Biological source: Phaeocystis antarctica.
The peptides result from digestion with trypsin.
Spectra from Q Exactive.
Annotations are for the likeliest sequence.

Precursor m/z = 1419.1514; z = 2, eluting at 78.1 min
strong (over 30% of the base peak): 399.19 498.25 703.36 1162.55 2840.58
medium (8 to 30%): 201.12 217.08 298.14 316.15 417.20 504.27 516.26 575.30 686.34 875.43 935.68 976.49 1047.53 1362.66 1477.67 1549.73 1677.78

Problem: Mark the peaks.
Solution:
* 201.12 = internal-TV
* 217.08 = b2
* 298.14 = b3-H2O
* 316.15 = b3
* 399.19 = b4-H2O
* 417.20 = b4
* 498.25 = b5-H2O
* 504.27 = y4
* 516.26 = b5
* 575.30 = y5
* 686.34 = y6-NH3
* 703.36 = y6
* 875.43 = y8
* 976.49 = y9
* 1047.53 = y10
* 1162.55 = y11
* 1362.66 = y13
* 1477.67 = y14
* 1677.78 = y16

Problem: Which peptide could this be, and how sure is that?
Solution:
1) DTVTVLC[Carbamidomethyl]NGAEEADSIDATTAQADLEK (very high)